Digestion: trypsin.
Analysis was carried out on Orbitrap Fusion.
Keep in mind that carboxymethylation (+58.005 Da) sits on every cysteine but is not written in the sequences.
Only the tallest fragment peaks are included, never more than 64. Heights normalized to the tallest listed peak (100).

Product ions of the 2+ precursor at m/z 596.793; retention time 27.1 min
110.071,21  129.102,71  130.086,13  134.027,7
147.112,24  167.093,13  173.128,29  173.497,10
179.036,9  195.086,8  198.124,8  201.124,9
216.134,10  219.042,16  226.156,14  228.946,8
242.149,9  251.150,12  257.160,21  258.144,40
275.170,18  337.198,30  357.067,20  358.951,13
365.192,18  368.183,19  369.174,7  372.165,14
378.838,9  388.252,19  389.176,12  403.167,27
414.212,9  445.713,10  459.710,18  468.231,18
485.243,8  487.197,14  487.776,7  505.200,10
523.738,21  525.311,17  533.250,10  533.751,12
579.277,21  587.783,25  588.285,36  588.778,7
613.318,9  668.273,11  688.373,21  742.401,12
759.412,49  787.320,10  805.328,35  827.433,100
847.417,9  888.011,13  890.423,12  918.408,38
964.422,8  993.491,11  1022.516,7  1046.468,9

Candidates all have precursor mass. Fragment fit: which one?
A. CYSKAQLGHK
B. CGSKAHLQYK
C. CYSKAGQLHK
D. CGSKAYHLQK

D, sequence CGSKAYHLQK. Matched b and y ions: 3 for A, 8 for B, 5 for C and 16 for D.

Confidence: 99%
Ion assignments:
110.071,H immonium
129.102,y1-H2O
130.086,y1-NH3
134.027,a1
147.112,y1
198.124,internal SK-H2O
216.134,internal SK
219.042,b2
242.149,internal LQ
251.150,internal HL
257.160,y2-H2O
258.144,y2-NH3
275.170,y2
372.165,internal AYH
388.252,y3
403.167,b7++
414.212,internal YHL
459.710,b8++
487.197,b5-H2O
487.776,y8++
505.200,b5
523.738,b9++
525.311,y4
587.783,precursor-H2O++
588.285,precursor-NH3++
668.273,b6
688.373,y5
759.412,y6
787.320,b7-H2O
805.328,b7
918.408,b8
1046.468,b9